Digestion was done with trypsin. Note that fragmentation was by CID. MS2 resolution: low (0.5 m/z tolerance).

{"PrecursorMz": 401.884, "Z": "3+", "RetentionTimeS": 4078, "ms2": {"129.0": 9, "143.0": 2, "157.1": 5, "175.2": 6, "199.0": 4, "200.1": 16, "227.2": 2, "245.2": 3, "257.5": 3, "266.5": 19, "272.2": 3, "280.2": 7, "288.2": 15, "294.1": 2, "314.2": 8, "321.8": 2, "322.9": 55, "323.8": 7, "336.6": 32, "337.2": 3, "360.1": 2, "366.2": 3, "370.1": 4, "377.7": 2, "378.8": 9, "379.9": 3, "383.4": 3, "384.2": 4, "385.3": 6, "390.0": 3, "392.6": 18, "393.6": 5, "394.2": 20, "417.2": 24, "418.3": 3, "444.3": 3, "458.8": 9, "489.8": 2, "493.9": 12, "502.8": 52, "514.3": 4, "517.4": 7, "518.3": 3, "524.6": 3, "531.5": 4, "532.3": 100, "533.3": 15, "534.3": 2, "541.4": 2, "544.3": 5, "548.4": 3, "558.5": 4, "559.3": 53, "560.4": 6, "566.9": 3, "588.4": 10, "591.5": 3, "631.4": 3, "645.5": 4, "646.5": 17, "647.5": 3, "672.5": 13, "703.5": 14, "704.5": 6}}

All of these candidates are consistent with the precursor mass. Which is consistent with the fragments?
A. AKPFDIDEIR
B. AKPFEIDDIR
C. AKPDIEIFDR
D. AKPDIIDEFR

A

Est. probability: 99%
Fragment ions: y1 = 175.2 | y2 = 288.2 | y3 = 417.2 | y4 = 532.3 | y5 2+ = 322.9 | y8 2+ = 502.8 | y9 2+ = 566.9 | b2 = 200.1 | b4 = 444.3 | b5 = 559.3 | b6 = 672.5 | b6 2+ = 336.6 | b7 2+ = 394.2 | b8 2+ = 458.8 | y1-H2O = 157.1 | y4-H2O = 514.3 | y5-H2O 2+ = 314.2 | y8-H2O 2+ = 493.9 | y3 13C = 418.3 | y4 13C = 533.3 | b5 13C = 560.4